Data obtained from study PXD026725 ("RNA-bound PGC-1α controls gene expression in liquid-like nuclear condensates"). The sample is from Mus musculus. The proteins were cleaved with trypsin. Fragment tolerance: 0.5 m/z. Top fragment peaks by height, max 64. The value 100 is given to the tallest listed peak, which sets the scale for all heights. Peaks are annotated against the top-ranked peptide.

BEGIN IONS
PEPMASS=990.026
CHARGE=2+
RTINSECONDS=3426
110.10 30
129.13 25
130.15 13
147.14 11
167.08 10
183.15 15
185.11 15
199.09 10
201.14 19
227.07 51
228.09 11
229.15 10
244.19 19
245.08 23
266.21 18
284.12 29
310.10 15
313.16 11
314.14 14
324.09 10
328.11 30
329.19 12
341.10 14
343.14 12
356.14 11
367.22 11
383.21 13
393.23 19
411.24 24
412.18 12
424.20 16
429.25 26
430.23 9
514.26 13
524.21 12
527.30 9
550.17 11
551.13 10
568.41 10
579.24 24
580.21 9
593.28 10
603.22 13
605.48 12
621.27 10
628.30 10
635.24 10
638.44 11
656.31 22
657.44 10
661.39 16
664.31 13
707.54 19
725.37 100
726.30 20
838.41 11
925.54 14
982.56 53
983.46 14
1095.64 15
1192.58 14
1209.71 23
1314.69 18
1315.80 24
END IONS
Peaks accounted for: y1 (147.14); y2 (284.12); y3 (383.21); y5 (527.30); y6 (628.30); y7 (725.37); y8 (838.41); y9 (925.54); y10 (982.56); y11 (1095.64); y12 (1209.71); y12++ (605.48); b2 (229.15); y1-H2O (129.13); y2-H2O (266.21); a2 (201.14); H immonium (110.10); y7 isotope (726.30); y10 isotope (983.46)
Proposed sequence: EVPETTINLGSIPTGSVHK
Certainty: 99%
Taxon: Mus musculus
Residues whose order the peaks leave open: E1-V2, P3-I7, G15-S16